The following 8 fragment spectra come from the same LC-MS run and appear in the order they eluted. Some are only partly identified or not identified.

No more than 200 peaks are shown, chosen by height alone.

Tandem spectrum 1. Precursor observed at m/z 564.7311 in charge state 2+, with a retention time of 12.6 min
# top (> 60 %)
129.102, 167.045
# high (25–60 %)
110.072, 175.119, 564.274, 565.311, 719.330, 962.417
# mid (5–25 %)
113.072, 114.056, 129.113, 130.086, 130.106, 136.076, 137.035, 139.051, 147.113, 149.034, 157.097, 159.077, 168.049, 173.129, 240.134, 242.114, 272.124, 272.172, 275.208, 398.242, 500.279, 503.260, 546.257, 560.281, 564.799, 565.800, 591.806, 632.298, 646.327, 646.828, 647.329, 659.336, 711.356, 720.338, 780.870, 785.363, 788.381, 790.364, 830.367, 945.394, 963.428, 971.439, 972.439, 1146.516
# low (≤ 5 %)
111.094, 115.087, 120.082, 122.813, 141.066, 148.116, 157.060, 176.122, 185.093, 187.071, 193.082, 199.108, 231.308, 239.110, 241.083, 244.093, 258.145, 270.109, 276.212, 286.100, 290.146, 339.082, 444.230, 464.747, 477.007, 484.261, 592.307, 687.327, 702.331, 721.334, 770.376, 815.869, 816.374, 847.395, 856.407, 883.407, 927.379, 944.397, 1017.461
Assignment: none found

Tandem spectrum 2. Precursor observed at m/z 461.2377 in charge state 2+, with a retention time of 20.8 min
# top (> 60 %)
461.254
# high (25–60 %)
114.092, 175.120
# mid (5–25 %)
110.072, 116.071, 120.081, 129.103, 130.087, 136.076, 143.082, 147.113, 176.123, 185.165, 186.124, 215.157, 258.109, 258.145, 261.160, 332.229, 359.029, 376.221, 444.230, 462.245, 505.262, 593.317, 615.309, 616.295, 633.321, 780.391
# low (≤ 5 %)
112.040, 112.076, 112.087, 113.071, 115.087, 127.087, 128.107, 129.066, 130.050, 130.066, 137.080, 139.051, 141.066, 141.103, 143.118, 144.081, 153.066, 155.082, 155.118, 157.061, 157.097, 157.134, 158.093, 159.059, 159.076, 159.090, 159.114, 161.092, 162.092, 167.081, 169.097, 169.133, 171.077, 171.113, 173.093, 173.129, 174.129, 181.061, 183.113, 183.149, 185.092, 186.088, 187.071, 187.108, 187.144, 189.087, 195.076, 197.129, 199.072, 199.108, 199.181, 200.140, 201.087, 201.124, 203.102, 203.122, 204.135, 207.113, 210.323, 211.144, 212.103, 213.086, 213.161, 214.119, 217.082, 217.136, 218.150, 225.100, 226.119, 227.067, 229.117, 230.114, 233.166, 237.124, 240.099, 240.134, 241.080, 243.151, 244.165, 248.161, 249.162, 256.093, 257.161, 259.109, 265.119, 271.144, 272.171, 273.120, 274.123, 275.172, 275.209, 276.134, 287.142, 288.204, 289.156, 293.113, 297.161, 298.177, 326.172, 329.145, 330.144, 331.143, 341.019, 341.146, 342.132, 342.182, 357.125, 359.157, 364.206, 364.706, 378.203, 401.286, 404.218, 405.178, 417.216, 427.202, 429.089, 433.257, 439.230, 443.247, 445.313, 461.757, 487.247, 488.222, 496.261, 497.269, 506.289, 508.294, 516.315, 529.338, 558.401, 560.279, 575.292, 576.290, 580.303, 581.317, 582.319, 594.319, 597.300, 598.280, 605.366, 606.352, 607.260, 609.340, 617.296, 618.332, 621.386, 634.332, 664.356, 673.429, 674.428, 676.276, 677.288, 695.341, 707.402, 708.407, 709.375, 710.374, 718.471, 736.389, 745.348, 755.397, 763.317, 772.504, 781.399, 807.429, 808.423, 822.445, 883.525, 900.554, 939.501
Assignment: QEFLEQK (confidence 0.25); alternatively anything else (confidence 0.75)
Fragment ions:
147.113: y1
275.172: y2
404.218: y3
258.109: b2
405.178: b3
129.103: y1-H2O
130.087: y1-NH3
257.161: y2-H2O
258.145: y2-NH3
240.099: b2-H2O
241.080: b2-NH3
230.114: a2
120.081: F immonium

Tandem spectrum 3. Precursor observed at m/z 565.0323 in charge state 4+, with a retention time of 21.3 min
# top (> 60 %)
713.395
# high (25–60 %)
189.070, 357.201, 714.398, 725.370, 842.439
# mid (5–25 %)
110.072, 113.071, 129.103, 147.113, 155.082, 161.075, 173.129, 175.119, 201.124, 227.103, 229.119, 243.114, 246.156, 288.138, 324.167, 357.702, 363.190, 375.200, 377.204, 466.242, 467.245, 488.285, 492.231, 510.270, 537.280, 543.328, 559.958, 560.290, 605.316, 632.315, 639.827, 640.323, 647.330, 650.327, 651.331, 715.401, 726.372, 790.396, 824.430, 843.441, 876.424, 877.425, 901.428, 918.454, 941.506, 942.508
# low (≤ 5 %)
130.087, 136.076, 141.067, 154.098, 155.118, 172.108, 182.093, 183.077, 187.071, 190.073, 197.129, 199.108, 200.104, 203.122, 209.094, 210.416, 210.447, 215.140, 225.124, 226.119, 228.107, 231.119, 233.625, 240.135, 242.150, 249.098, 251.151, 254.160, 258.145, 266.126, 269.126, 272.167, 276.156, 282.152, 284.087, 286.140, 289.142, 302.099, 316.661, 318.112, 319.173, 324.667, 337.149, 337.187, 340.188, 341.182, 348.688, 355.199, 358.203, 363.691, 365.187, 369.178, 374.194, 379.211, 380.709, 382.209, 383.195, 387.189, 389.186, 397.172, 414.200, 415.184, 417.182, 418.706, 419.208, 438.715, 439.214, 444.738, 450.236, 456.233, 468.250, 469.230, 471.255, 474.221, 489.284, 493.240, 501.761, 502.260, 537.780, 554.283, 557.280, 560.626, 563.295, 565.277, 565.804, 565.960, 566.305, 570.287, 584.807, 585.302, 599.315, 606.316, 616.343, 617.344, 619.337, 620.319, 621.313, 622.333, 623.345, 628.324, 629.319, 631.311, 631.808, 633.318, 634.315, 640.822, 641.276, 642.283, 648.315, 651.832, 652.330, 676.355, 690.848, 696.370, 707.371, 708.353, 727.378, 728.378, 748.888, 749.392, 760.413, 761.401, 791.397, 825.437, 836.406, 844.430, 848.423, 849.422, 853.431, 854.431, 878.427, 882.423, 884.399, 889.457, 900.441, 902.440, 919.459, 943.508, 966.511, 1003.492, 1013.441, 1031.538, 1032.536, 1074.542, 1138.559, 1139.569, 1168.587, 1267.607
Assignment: no confident match

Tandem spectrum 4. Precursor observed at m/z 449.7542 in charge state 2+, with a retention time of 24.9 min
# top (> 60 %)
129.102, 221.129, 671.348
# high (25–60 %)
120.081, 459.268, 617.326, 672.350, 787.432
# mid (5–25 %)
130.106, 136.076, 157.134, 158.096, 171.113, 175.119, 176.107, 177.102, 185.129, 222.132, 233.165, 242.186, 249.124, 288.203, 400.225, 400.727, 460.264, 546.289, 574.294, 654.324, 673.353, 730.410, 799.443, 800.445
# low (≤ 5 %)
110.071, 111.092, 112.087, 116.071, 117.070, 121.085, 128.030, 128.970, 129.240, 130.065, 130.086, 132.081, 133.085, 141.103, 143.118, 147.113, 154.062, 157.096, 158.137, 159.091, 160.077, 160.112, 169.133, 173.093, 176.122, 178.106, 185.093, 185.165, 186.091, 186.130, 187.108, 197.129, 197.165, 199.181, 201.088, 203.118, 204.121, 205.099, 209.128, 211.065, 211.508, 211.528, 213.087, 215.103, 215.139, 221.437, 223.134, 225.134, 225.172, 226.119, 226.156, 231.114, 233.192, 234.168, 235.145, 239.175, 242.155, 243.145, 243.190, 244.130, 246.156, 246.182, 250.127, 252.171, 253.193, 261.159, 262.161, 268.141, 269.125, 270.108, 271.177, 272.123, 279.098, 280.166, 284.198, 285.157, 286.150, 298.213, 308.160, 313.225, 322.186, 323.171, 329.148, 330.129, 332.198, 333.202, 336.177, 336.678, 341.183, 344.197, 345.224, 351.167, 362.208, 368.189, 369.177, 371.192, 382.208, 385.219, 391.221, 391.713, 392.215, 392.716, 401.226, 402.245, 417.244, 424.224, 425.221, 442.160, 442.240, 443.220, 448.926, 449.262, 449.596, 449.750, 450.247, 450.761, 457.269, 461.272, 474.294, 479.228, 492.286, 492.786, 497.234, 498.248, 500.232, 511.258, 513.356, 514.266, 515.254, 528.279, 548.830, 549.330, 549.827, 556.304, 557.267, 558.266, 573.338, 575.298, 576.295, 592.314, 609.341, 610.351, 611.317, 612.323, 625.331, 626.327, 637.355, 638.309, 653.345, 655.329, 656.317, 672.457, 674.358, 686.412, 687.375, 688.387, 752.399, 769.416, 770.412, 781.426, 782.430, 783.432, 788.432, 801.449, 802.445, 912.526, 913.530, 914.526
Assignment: not identified

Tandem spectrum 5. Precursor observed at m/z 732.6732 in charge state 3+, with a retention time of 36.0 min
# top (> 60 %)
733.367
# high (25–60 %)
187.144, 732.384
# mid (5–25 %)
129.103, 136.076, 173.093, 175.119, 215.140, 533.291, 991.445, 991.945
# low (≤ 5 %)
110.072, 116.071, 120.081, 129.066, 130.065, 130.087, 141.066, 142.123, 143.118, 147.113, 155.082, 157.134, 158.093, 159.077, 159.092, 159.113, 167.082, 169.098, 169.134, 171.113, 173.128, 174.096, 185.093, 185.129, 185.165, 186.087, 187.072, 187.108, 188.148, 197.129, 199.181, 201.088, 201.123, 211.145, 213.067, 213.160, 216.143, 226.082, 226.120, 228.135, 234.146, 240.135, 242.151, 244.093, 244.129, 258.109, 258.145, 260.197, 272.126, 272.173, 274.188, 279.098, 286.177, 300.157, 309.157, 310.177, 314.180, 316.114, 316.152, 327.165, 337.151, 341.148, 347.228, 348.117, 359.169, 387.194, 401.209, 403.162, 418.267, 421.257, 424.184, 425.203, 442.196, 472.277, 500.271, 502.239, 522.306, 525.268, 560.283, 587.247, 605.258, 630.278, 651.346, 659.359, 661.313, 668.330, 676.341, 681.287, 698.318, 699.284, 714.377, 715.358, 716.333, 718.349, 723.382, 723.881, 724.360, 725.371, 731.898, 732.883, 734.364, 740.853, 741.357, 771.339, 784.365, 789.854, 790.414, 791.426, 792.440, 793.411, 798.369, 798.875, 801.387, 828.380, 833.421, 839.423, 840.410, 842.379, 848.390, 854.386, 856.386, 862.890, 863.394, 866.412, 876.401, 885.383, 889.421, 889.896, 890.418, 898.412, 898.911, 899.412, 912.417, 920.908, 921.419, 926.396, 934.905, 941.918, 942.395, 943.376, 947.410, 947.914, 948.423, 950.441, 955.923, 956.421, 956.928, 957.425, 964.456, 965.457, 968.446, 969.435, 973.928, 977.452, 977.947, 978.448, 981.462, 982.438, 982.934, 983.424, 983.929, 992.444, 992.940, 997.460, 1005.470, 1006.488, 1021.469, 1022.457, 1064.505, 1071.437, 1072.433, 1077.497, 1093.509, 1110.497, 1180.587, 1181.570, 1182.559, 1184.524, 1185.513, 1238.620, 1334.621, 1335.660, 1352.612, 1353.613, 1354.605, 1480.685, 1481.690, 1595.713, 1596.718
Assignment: not identified

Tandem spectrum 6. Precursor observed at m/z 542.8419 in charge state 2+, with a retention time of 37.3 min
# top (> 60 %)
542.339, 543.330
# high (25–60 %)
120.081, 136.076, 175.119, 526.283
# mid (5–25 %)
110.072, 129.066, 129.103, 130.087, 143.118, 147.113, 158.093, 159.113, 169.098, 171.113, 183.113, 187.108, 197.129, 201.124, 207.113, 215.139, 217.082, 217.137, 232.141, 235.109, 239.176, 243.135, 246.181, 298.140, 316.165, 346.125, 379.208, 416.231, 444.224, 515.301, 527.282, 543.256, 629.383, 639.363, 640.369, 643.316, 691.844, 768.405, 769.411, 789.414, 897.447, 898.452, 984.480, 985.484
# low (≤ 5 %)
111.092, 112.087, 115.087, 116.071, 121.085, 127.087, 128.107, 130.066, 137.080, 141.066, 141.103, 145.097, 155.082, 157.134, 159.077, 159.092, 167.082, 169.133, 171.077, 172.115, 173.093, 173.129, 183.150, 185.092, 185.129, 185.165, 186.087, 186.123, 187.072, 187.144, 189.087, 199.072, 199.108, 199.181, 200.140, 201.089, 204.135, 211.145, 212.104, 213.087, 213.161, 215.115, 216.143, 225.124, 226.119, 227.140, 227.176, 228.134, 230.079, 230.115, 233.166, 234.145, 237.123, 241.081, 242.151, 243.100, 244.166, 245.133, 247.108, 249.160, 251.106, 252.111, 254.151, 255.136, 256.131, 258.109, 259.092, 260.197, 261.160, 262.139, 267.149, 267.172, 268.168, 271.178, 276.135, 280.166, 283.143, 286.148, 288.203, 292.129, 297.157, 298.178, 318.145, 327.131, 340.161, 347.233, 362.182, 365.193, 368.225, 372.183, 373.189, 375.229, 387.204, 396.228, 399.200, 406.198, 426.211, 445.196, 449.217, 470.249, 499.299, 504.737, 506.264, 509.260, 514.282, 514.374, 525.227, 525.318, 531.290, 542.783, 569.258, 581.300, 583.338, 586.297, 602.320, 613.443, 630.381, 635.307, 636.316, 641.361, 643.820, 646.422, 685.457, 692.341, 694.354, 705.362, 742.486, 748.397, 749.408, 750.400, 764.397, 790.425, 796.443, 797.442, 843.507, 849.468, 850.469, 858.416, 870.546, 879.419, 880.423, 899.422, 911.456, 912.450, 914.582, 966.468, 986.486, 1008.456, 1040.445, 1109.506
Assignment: LTQEVLLLR (confidence 0.40); alternatively anything else (confidence 0.60)
Fragment ions:
175.119: y1
288.203: y2
514.374: y4
613.443: y5
742.486: y6
870.546: y7
215.139: b2
158.093: y1-NH3
271.178: y2-NH3
197.129: b2-H2O
187.144: a2
112.087: R-NH3 immonium
216.143: b2 13C

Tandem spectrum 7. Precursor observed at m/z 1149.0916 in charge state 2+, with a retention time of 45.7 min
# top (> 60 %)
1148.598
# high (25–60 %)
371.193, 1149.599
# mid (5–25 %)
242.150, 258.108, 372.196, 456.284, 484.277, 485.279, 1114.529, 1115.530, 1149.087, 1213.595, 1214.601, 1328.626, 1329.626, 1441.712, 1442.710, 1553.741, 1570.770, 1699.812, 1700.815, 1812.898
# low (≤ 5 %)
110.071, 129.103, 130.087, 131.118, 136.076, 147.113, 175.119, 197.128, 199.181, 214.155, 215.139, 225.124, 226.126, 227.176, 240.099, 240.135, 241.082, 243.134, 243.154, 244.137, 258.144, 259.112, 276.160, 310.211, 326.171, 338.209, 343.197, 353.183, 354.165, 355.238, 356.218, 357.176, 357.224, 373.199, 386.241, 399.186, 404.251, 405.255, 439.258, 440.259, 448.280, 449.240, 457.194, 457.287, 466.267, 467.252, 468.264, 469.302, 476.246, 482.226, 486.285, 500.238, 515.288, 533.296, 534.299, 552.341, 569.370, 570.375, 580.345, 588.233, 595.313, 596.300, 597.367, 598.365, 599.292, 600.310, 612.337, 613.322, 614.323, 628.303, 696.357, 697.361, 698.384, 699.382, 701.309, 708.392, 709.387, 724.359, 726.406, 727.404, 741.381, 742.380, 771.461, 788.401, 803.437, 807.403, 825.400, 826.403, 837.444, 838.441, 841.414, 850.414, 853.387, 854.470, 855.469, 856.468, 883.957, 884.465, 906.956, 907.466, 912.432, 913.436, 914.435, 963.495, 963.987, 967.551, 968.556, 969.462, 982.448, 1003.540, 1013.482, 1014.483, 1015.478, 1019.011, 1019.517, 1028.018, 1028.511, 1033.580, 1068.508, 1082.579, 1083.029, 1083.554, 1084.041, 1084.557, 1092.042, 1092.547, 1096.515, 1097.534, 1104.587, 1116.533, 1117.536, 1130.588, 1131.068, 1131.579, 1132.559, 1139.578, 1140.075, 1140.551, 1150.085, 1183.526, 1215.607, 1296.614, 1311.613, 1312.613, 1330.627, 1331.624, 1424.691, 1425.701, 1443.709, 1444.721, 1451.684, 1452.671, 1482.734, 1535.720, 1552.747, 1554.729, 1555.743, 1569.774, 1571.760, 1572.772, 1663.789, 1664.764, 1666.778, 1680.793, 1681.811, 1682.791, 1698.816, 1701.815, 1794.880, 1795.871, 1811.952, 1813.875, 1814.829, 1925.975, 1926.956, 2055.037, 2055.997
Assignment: not identified
Several fragments fit a peptide of similar m/z: IQEIIEQLDVTTSEYEKEK/2 at m/z 1148.09, with y1 147.113, b2 242.150, b3 371.193, y3 404.251, b4 484.277, y4 533.296, y5 696.357, b6 726.406, y6 825.400, y7 912.432, b8 967.551, y8 1013.482, b9 1082.579, y9 1114.529, y10 1213.595, y11 1328.626, y12 1441.712, y13 1569.774, y14 1698.816

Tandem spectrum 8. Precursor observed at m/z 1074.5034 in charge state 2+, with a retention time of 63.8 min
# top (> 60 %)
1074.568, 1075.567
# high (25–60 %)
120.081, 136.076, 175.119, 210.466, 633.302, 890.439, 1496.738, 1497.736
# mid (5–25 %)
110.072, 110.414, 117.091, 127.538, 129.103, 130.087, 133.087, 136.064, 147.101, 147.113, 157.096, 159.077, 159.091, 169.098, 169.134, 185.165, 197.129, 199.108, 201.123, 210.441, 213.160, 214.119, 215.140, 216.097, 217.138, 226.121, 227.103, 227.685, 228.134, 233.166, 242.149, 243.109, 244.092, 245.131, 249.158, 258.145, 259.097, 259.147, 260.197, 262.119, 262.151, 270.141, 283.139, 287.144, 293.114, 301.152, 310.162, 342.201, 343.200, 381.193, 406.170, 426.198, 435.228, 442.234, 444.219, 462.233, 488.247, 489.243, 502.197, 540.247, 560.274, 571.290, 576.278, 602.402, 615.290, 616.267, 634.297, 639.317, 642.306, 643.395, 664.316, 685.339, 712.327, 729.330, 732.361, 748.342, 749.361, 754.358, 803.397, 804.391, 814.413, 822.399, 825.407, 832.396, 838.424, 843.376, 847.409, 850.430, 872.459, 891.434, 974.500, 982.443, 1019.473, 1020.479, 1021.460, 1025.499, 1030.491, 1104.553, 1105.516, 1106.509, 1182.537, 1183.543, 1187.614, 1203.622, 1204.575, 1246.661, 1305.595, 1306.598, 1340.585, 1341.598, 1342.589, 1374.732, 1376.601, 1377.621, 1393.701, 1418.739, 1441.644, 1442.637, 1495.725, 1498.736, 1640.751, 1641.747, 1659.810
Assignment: no reliable match

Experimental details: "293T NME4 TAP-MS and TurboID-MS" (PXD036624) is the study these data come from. Sample from Homo sapiens. Conditions of this sample: strain: HEK293T; material: cells; treatment: bait: NME4. The peptides come from proteins digested with trypsin. Measured on Q Exactive HF (HCD).